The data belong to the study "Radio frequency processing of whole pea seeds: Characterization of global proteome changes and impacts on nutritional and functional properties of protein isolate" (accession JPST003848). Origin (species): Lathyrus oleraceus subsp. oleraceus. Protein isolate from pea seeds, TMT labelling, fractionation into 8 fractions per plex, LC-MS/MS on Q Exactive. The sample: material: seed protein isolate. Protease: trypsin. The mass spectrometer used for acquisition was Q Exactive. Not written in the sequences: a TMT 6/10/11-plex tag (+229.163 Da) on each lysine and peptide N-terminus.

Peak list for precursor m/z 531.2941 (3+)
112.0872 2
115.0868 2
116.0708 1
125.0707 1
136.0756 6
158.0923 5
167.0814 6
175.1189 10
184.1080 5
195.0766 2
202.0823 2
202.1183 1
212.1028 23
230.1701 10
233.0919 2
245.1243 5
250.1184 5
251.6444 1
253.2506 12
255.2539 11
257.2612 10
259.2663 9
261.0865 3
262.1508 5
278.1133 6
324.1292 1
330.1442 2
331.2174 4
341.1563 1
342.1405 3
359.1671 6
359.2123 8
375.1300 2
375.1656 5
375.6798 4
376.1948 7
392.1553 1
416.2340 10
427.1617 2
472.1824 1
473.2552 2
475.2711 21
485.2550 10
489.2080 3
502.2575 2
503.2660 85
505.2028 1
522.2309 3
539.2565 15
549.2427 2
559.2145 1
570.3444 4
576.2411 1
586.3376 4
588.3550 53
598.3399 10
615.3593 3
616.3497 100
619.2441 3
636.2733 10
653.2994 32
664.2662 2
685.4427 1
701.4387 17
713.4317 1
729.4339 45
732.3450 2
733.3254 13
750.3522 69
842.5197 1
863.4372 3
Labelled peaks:
112.0872	immonium R-NH3
136.0756	immonium Y
158.0923	y(1)-NH3
175.1189	y(1)
184.1080	PN-CO internal
202.0823	NS internal
212.1028	PN internal
230.1701	whole tag
245.1243	y(2)-NH3
250.1184	NY-CO internal
262.1508	y(2)
278.1133	NY internal
331.2174	a(1)
359.1671	y(3)-NH3
359.2123	b(1)
375.1656	PNY internal
375.6798	y(6)++
376.1948	y(3)
392.1553	NYN internal
416.2340	b(2)
475.2711	a(3)
485.2550	b(3)-H2O
489.2080	PNYN internal
503.2660	b(3)
522.2309	y(4)-NH3
539.2565	y(4)
576.2411	PNYNS internal
588.3550	a(4)
598.3399	b(4)-H2O
616.3497	b(4)
636.2733	y(5)-NH3
653.2994	y(5)
701.4387	a(5)
729.4339	b(5)
732.3450	y(6)-H2O
733.3254	y(6)-NH3
750.3522	y(6)
842.5197	b(6)
863.4372	y(7)
Putative IDs:
  EGSLLLPNYNSR - firm
Formula: C67[13C]4H115N18[15N]O22 | Precursor error: +2.3 ppm | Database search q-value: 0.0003 | Precursor neutral mass: 1590.860 Da